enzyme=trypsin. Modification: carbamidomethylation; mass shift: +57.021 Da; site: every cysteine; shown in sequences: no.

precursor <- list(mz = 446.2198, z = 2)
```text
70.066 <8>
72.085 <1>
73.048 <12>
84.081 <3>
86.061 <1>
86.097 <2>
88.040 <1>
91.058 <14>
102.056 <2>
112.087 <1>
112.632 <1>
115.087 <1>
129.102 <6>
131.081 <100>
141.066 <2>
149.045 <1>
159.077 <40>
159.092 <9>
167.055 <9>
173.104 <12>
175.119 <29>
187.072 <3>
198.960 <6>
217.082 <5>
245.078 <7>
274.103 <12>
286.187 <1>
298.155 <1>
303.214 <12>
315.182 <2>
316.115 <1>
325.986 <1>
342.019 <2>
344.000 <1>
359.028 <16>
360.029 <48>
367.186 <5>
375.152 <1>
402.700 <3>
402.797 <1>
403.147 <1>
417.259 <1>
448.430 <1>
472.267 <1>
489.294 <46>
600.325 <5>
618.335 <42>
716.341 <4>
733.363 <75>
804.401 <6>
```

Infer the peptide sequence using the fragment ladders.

Precursor neutral mass is 890.425 Da (m/z 446.2198, charge state 2+).

With water plus a proton (19.018) as the starting point, the y ladder from the C-terminus reads:
y1 175.119: +156.101 = R
y2 303.214: +128.095 = K
y3 489.294: +186.080 = W
y4 618.335: +129.041 = E
y5 733.363: +115.028 = D
y6 804.401: +71.038 = A
Subtracting the last y ion from MH+: 87.03 = S

The b ladder begins at 1.007 (a proton) and is read from the N-terminus:
b2 159.077: +158.070 = tentatively A + S, or G + T, order unknown
b3 274.103: +115.026 = D
b4 403.147: +129.044 = E
Step from the last b ion to MH+ less water: 470.27 = residues not identified by this step

This spectrum was matched to SADEWKR, which has a computed mass of 890.425 Da.

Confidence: 0.99
Identified fragments: [(84.081, "Imm-K-NH3"), (88.040, "Imm-D"), (102.056, "Imm-E"), (112.087, "Imm-R-NH3"), (131.081, "a2"), (141.066, "b2-H2O"), (159.077, "b2"), (159.092, "Imm-W"), (175.119, "y1"), (187.072, "internal AD"), (217.082, "internal DE-CO"), (245.078, "internal DE"), (274.103, "b3"), (286.187, "y2-NH3"), (303.214, "y2"), (315.182, "internal WK"), (316.115, "internal ADE"), (367.186, "y5^2+"), (375.152, "a4"), (402.700, "y6^2+"), (403.147, "b4"), (472.267, "y3-NH3"), (489.294, "y3"), (600.325, "y4-H2O"), (618.335, "y4"), (716.341, "y5-NH3"), (733.363, "y5"), (804.401, "y6")]